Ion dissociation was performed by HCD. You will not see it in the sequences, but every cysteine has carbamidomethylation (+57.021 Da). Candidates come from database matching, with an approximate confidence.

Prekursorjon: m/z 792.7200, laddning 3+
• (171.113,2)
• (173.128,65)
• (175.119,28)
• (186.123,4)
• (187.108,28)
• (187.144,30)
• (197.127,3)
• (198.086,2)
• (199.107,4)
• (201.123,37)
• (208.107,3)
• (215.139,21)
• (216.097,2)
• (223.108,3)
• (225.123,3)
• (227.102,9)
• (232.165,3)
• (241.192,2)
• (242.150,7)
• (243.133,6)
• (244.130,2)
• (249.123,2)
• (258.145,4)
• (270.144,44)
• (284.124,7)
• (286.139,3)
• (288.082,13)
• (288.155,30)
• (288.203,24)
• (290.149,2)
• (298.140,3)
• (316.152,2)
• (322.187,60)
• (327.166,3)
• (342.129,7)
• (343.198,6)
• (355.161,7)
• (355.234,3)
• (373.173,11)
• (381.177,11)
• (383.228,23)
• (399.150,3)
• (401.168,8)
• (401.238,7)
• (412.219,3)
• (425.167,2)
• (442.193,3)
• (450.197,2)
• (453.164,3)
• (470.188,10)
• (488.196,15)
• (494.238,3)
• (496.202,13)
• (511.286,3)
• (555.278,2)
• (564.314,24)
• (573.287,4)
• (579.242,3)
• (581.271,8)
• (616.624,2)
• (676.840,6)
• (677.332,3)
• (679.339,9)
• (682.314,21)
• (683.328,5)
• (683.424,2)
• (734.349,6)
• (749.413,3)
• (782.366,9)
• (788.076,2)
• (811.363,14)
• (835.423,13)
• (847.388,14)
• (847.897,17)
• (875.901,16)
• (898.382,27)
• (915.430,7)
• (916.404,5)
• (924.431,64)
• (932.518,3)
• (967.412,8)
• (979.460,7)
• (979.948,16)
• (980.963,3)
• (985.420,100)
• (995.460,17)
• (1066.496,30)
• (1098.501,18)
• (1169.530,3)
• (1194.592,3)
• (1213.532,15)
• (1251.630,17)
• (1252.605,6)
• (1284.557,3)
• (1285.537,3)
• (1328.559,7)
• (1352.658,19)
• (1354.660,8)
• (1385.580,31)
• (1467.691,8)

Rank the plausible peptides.
SVTLQPGPEDTGKACGVDFEIR 99%

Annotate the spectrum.
y1 (175.119), b2 (187.108), b3-H2O (270.144), internal GPE (284.124), b3 (288.155), y2 (288.203), internal PED (342.129), internal TLQ (343.198), internal PGPE (381.177), b4-H2O (383.228), internal GPED (399.150), b4 (401.238), internal PGPED (496.202), b5-H2O (511.286), y4 (564.314), y12++ (676.840), y5 (679.339), y13++ (734.349), y7 (835.423), y15++ (847.388), y15++ iso1 (847.897), y16++ (875.901), y17-H2O++ (915.430), y17++ (924.431), y18-H2O++ (979.460), y18-NH3++ (979.948), y8 (995.460), y9 (1066.496), y10 (1194.592), y12 (1352.658), y13 (1467.691)

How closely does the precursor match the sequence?
m/z calculated: 792.7215. Resulting error: -1.9 ppm.

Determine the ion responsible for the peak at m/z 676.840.
The ion at m/z 676.840 is y12++, corresponding to the last 12 residues (TGKACGVDFEIR), charge 2+.

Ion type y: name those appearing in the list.
y1, y2, y4, y5, y7, y8, y9, y10, y12, y13, y15, y16 and y17.